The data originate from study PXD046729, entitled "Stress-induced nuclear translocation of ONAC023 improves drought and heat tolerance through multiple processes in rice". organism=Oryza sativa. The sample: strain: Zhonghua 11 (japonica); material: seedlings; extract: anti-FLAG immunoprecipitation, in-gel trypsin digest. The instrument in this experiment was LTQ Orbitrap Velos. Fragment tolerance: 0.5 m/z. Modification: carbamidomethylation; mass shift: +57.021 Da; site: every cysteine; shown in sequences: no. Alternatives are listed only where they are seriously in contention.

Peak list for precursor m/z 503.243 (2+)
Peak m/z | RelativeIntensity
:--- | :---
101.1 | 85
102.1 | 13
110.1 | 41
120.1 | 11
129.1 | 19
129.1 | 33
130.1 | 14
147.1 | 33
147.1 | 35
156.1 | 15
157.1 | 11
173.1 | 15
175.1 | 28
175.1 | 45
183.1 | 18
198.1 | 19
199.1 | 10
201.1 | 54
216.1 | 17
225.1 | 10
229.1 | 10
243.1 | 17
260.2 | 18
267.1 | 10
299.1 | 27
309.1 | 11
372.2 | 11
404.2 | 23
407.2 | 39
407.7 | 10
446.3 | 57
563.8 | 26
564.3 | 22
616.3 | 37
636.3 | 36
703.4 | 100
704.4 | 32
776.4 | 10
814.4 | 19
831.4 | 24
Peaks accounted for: {"120.1": "F immonium", "129.1": "y1-H2O", "147.1": "y1 or a2", "175.1": "b2", "243.1": "y2-NH3", "260.2": "y2", "407.2": "y3", "703.4": "y5", "704.4": "y5 M+1", "814.4": "y6-NH3", "831.4": "y6"}
Possible peptides:
1) SSKT(+79.97)DFLK: confident
PTMs: phosphorylation on T4
Matched intensity: 35%
Bonds covered: 4 of 7
Measured neutral mass: 1004.471 Da
Residues whose order the peaks leave open: T4-D5, L7-K8